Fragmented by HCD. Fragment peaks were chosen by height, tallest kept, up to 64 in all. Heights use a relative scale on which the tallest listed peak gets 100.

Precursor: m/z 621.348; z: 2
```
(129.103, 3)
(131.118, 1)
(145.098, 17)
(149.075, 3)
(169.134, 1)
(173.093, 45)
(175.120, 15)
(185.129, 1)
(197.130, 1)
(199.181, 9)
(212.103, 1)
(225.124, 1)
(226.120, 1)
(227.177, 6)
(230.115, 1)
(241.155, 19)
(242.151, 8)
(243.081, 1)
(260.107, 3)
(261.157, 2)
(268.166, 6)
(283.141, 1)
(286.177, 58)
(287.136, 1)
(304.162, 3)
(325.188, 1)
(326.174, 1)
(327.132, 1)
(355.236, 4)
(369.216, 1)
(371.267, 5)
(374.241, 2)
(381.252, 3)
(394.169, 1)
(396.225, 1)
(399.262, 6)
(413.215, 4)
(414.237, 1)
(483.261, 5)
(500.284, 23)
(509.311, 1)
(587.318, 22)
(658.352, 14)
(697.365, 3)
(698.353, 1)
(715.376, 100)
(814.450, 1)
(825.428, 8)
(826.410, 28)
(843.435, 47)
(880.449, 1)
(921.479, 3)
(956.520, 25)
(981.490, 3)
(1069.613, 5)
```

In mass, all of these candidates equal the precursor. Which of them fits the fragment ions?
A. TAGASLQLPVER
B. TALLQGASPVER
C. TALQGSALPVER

B, TALLQGASPVER. Ion types: b and y; matched: 6 for A, 12 for B and 8 for C.

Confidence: high, 99%
Fragment annotation:
715.376,y_7
286.177,b_3
843.435,y_8
173.093,b_2
826.410,y_8-NH3
956.520,y_9
500.284,y_4
587.318,y_5
145.098,a_2
175.120,y_1
658.352,y_6
199.181,internal LL-CO
825.428,y_8-H2O
242.151,internal LQ
268.166,b_3-H2O
399.262,b_4
227.177,internal LL
371.267,a_4
1069.613,y_10
483.261,y_4-NH3
413.215,y_8-H2O^2+
355.236,internal LLQ
304.162,y_2
381.252,b_4-H2O
697.365,y_7-H2O
197.130,internal PV
509.311,b_5-H2O
698.353,y_7-NH3
185.129,internal AL
169.134,internal PV-CO
287.136,y_2-NH3
326.174,internal PVE